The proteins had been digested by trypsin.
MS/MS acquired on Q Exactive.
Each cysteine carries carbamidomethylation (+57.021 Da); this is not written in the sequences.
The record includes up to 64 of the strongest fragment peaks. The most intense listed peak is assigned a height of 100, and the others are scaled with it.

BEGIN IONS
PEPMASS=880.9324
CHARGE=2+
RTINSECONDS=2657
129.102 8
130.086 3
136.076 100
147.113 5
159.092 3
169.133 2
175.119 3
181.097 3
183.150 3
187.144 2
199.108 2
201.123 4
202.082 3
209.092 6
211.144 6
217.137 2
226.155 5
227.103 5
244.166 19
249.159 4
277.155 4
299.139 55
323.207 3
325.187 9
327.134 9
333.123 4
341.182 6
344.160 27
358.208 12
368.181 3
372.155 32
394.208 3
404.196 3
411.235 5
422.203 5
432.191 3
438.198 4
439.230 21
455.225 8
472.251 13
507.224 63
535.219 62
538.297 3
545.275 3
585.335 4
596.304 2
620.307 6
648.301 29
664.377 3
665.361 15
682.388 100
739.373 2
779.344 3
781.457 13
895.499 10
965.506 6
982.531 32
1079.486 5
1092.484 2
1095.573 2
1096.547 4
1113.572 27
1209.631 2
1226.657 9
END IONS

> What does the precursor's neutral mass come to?
It comes to 1759.850 Da, via (m/z − 1.00728) × 2.

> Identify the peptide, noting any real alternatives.
[Gln->pyro-Glu]-QPYYLMSNVPLNNPK
Match confidence: 90%

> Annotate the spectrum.
147.113: y1 +K
244.166: y2 +P
358.208: y3 +N
472.251: y4 +N
585.335: y5 +L
682.388: y6 +P
781.457: y7 +V
895.499: y8 +N
982.531: y9 +S
1113.572: y10 +M
1226.657: y11 +L
209.092: b2 +[Gln->pyro-Glu]-QP
372.155: b3 +Y
535.219: b4 +Y
648.301: b5 +L
779.344: b6 +M
1079.486: b9 +SNV
129.102: y1-H2O
130.086: y1-NH3
226.155: y2-H2O
341.182: y3-NH3
455.225: y4-NH3
665.361: y6-NH3
965.506: y9-NH3
1096.547: y10-NH3
1209.631: y11-NH3
181.097: a2
344.160: a3
507.224: a4
620.307: a5
183.150: internal PL-CO
202.082: internal SN
211.144: internal PL
249.159: internal YL-CO
277.155: internal YL
299.139: internal YY-CO
325.187: internal PLN
327.134: internal YY
333.123: internal MSN
432.191: internal MSNV
439.230: internal PLNN
136.076: immonium Y

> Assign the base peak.
The identity of the m/z 136.076 peak is immonium Y: the immonium ion of tyrosine.

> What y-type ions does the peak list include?
y1, y2, y3, y4, y5, y6, y7, y8, y9, y10 and y11.

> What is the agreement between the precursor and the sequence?
Error -5.7 ppm vs. calculated m/z 880.9374.

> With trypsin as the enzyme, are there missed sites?
No.